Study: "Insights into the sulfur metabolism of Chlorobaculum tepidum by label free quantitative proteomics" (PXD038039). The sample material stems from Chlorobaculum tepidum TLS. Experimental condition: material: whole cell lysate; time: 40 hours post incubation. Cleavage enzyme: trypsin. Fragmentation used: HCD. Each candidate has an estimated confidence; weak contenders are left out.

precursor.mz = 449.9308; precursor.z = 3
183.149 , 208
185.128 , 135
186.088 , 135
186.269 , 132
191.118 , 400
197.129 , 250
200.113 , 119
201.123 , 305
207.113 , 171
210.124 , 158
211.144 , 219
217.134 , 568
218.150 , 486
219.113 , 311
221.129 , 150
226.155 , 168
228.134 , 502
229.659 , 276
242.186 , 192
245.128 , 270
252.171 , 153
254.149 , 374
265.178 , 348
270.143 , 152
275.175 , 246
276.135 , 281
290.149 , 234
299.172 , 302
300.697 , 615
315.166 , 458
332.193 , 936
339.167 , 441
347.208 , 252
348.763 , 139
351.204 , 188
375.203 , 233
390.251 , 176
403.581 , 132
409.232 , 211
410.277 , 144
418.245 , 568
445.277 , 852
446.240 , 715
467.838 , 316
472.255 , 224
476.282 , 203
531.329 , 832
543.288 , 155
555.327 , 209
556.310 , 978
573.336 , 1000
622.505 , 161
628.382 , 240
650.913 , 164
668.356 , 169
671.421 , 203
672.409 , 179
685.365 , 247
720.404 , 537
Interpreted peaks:
m/z 201.123: y2-NH3+
m/z 218.150: y2+
m/z 242.186: b2+
m/z 290.149: AFA internal
m/z 299.172: INA internal
m/z 315.166: y3-NH3+
m/z 332.193: y3+
m/z 347.208: KAF internal
m/z 409.232: y7++
m/z 418.245: KAFA internal
m/z 445.277: y4+
m/z 531.329: b5+
m/z 556.310: y5-NH3+
m/z 573.336: y5+
m/z 628.382: b6+
m/z 720.404: y6+
Top candidate: LKAFAPFQINAK (99%)
PTMs: none | Precursor mass error: -0.4 ppm | Share of listed intensity explained: 44% | Protein: Ornithine carbamoyltransferase (argF, Q8KDE2) | Location: 250-261 | Precursor neutral mass: 1346.771 Da | Order not fixed by the main ion series: L1-K2, A3-A5, A11-K12